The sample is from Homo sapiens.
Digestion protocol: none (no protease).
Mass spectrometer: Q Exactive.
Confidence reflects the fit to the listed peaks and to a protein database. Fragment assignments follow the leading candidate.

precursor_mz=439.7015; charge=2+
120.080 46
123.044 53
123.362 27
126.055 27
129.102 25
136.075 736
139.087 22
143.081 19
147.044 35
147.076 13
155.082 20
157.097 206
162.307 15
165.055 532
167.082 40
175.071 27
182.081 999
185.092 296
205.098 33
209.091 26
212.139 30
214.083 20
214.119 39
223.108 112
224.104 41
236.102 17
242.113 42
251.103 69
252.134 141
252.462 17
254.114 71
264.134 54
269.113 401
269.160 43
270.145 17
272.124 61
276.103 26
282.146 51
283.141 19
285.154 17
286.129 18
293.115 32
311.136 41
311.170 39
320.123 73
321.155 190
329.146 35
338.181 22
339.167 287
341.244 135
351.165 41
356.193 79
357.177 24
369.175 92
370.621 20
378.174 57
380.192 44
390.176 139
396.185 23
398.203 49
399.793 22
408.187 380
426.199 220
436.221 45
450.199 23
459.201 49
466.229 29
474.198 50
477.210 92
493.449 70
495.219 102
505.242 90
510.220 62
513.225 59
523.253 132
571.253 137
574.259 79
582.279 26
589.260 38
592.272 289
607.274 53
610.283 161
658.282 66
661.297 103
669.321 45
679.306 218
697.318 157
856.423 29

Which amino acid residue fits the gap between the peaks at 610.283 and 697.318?
The gap equals 87.035 and corresponds to serine (S), which has a residue mass of 87.032.

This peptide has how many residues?
Its length is 9 residues.

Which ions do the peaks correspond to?
- y1+ +Y, 182.081
- y2+ +S, 269.113
- y5+ +PGS, 510.220
- y6+ +P, 607.274
- b2+ +SP, 185.092
- b3+ +S, 272.124
- b4+ +P, 369.175
- b5+ +P, 466.229
- b6+ +G, 523.253
- b7+ +S, 610.283
- b8+ +S, 697.318
- y2-H2O+, 251.103
- y6-H2O+, 589.260
- b2-H2O+, 167.082
- b3-H2O+, 254.114
- b4-H2O+, 351.165
- b6-H2O+, 505.242
- b7-H2O+, 592.272
- b8-H2O+, 679.306
- a2+, 157.097
- a8+, 669.321
- SS-CO internal, 147.076
- PG internal, 155.082
- SS internal, 175.071
- PGS-H2O internal, 224.104
- PGS internal, 242.113
- PPG internal, 252.134
- PSP-H2O internal, 264.134
- PSP internal, 282.146
- PGSS internal, 329.146
- SPPG internal, 339.167
- PPGSS internal, 426.199
- PSPPG internal, 436.221
- imm. Y, 136.075

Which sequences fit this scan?
SPSPPGSSY 0.99